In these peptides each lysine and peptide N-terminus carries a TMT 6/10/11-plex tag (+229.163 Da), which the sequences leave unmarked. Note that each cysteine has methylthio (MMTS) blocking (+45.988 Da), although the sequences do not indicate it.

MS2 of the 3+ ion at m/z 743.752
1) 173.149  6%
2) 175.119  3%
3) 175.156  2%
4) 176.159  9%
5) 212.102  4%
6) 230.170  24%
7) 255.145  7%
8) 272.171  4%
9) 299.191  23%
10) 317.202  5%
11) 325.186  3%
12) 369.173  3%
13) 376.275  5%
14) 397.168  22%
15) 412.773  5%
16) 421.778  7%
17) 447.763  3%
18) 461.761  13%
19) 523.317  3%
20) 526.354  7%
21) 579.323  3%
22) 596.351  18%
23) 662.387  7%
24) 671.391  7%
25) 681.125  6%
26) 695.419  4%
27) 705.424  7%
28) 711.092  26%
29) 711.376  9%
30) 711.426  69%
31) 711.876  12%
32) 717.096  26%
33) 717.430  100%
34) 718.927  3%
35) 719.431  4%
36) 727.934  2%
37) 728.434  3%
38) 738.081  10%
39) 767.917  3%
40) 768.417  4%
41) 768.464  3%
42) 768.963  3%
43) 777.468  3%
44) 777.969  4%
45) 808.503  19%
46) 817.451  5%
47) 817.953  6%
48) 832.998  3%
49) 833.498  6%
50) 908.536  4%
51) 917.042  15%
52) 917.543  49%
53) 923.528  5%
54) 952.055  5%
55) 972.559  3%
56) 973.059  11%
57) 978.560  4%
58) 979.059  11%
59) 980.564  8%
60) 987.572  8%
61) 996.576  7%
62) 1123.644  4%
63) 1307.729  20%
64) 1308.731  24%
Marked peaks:
y1 +R: 175.12
y2 +P: 272.17
y5 +PNL: 596.35
y6 +V: 695.42
y7 +L: 808.50
y8 +D: 923.53
y10 +SL: 1123.64
y12 +PS: 1307.73
y13++ +K: 833.00
y15++ +PA: 917.04
b1 +S[+79.9663]: 397.17
b4++ +PAK: 461.76
b9++: 711.38
b10++ +L: 767.92
b11++ +V: 817.45
y2-NH3: 255.15
y5-NH3: 579.32
y15-NH3++: 908.54
b4-H3PO4++: 412.77
b9-H3PO4++: 662.39
b10-H3PO4++: 718.93
b11-H3PO4++: 768.46
a1: 369.17
parent-H3PO4+++: 711.09
parent-NH3+++: 738.08
int. PNL: 325.19
int. PAK: 526.35
tag ion: 230.17
b9++ isotope: 711.88
b10-H3PO4++ isotope: 719.43
b10++ isotope: 768.42
b11-H3PO4++ isotope: 768.96
b11++ isotope: 817.95
y13++ isotope: 833.50
y12 isotope: 1308.73
Possible sequences:
1) S[+79.9663]PAKPSSLDLVPNLPR	99%
Chemical formula: C91[13C]8H168N23[15N]2O30P; Theoretical neutral mass: 2228.2336 Da; Bond coverage: 10 of 15; Protein match: Synaptopodin (Synpo, Q8CC35); Organism: Mus musculus; Neutral mass: 2228.234 Da

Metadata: The specimen is from Mus musculus. Experimental condition: strain: C57BL/6J; material: quadriceps muscle; extract: TiO2 phosphopeptide enrichment (acetyl-lysine flow-through); sex: female; mixed groups: young, aged, aged + Corylin, pooled reference. The sample was digested using trypsin. The spectra were recorded on Orbitrap Fusion Lumos.